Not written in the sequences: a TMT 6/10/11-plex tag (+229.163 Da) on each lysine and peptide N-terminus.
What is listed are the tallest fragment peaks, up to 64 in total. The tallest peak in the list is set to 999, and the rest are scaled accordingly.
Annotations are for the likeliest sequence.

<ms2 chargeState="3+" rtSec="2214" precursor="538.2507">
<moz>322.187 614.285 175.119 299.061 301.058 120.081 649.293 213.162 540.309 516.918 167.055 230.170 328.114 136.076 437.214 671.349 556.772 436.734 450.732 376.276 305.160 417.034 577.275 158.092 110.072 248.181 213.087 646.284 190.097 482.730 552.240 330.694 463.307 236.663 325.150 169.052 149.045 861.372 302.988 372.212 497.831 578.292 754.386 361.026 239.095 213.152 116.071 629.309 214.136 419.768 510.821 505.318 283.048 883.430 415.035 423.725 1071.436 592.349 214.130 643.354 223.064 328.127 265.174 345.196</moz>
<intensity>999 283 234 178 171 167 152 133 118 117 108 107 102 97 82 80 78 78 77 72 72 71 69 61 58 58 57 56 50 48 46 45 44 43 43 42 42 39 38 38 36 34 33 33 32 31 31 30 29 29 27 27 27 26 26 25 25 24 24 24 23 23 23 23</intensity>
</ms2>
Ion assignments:
175.12 y1 +R
322.19 y2 +F
437.21 y3 +D
552.24 y4 +D
649.29 y5 +P
325.15 y5++
482.73 b6++
646.28 b9++ +PDD
158.09 y1-NH3
305.16 y2-NH3
861.37 y7-CH4SO
540.31 b3-NH3
671.35 b4-NH3
516.92 p-CH4SO+++
213.09 int PD
328.11 int PDD
120.08 imm(F)
230.17 cleaved tag
Suggested sequence: RNGMM(+15.99)EPDDFR
Reliability: 75%
Lower-ranked matches: RNGM(+15.99)MEPDDFR (25%)
Same sequence; the site is what is uncertain.
Protein's organism: Equus caballus | Precursor neutral mass: 1611.730 Da

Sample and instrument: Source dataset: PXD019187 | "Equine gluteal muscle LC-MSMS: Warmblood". The sample was obtained from Equus caballus. Sample conditions: strain: Warmblood; material: gluteus medius muscle; mixed groups: myofibrillar myopathy and control horses in one TMT10 set; extract: RIPA buffer protein extract, tryptic peptides. Digest: trypsin. Instrument for these spectra: Q Exactive HF.